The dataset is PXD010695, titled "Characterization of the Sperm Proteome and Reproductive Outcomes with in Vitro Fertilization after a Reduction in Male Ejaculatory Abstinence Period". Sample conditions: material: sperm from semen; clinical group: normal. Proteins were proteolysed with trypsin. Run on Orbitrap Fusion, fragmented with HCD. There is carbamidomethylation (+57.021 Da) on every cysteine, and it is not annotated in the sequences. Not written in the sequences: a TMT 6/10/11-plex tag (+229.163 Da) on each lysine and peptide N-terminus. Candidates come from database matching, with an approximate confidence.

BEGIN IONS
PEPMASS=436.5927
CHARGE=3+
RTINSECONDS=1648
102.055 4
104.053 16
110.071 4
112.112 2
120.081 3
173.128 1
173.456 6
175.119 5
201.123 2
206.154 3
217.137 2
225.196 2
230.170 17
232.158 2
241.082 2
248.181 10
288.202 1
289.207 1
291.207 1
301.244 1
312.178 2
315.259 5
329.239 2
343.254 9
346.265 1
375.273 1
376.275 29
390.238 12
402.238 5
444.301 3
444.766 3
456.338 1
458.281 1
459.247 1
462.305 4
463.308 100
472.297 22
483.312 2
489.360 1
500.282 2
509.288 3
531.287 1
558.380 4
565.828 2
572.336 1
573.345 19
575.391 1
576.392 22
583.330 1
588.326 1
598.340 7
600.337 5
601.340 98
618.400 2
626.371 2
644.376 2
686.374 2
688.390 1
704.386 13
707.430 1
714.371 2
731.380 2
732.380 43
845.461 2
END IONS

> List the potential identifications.
IEEMLSK
Estimated confidence: 99%
Lower-ranked matches: none found

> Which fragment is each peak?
{"376.275": "y(1)", "463.308": "y(2)", "232.158": "y(2)++", "576.392": "y(3)", "707.430": "y(4)", "343.254": "b(1)", "472.297": "b(2)", "601.340": "b(3)", "732.380": "b(4)", "845.461": "b(5)", "558.380": "y(3)-H2O", "583.330": "b(3)-H2O", "714.371": "b(4)-H2O", "315.259": "a(1)", "444.301": "a(2)", "573.345": "a(3)", "704.386": "a(4)", "173.128": "int(LS-CO)", "201.123": "int(LS)", "102.055": "imm(E)", "104.053": "imm(M)", "230.170": "tag ion"}

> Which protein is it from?
Huntingtin-interacting protein 1 (HIP1, O00291), residues 801 to 807.

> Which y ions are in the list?
y1, y2, y3 and y4.

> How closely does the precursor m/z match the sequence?
The theoretical value, m/z 436.5930, yields a relative error of -0.7 ppm.

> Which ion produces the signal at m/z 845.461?
Peak m/z 845.461 -> b(5): the first 5 residues (IEEML), charge 1+.